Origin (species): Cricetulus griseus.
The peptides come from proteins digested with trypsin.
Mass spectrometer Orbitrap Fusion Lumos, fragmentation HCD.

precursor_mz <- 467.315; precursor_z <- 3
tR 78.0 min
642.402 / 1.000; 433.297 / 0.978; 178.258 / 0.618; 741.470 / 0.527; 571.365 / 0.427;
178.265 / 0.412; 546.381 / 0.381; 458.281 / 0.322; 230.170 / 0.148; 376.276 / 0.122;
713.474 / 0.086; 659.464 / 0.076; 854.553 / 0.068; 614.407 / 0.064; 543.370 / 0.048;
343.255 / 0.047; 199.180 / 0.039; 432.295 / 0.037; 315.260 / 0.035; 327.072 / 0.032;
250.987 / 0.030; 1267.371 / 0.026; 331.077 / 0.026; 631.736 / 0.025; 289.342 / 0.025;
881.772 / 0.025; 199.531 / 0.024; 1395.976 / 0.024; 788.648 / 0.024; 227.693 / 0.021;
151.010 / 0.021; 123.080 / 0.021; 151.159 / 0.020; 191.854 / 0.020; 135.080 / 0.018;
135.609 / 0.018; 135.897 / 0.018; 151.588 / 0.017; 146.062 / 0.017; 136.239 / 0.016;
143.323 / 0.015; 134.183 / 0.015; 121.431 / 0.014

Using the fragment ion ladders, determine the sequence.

Precursor record: m/z 467.315 | charge 3+ | neutral mass 1398.923 Da.

y series, C-terminal residue first, counted from water plus a proton (19.018):
y1 376.276: +357.258 = K(+229.16)
y2 433.297: +57.021 = G
y3 546.381: +113.084 = L/I
y4 659.464: +113.083 = L/I
What is left from the last y ion to MH+: 740.47 = an unassigned stretch

Series: b; read from: N-terminus; start: a proton (1.007):
b1 343.255: +342.248 = L/I with the terminal +229.16
b2 458.281: +115.026 = D
b3 571.365: +113.084 = L/I
b4 642.402: +71.037 = A
b5 741.470: +99.068 = V
b6 854.553: +113.083 = L/I
From the final b ion to the full peptide (MH+, water subtracted): 527.37 = an unassigned stretch

Matched peptide: (+229.16)-IDLAVLLGK(+229.16). Calculated mass: 1398.922 Da. The mass differences alone cannot distinguish L from I.

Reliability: 0.99
Annotated peaks:
- 230.170: intact tag
- 315.260: a1
- 343.255: b1
- 376.276: y1
- 433.297: y2
- 458.281: b2
- 543.370: a3
- 546.381: y3
- 571.365: b3
- 614.407: a4
- 642.402: b4
- 659.464: y4
- 713.474: a5
- 741.470: b5
- 854.553: b6